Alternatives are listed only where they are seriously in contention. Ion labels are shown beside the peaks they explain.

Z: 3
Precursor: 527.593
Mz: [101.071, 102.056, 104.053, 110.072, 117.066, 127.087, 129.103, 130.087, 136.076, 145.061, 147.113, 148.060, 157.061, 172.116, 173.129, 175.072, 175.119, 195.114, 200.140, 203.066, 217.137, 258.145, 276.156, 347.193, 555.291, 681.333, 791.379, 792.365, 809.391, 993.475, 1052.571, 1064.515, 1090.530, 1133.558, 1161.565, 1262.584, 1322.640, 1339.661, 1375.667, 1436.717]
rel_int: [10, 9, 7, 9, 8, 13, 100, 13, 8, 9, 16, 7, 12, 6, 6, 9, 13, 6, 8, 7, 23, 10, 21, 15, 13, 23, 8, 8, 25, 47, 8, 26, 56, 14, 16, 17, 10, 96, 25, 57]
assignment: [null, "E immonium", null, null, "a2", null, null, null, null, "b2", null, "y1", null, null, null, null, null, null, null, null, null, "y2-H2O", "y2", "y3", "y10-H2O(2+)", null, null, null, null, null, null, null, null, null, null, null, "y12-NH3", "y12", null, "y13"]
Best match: SGPPDRPLNANDAKE
Confidence: 85%
Could also be: another sequence or form 15%
Molecular formula: C65H105N21O25 | Theoretical neutral mass: 1579.7590 Da | Source protein: Dynein light chain (Tb10.70.0090, Q38AT9) | Residues: 111-125 | Species: Trypanosoma brucei | Precursor neutral mass: 1579.757 Da

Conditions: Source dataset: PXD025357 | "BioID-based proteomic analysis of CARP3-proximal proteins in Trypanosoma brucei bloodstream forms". Sample origin: Trypanosoma brucei. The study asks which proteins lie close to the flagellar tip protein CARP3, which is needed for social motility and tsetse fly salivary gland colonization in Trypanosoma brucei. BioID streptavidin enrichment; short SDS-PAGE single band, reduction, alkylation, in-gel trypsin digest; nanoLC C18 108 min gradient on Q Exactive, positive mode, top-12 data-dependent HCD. Sample details: material: cells; time: bloodstream form. The sample was digested using trypsin. Spectra from Q Exactive. Fragment m/z values are singly charged equivalents where a charge could be assigned, and as recorded otherwise.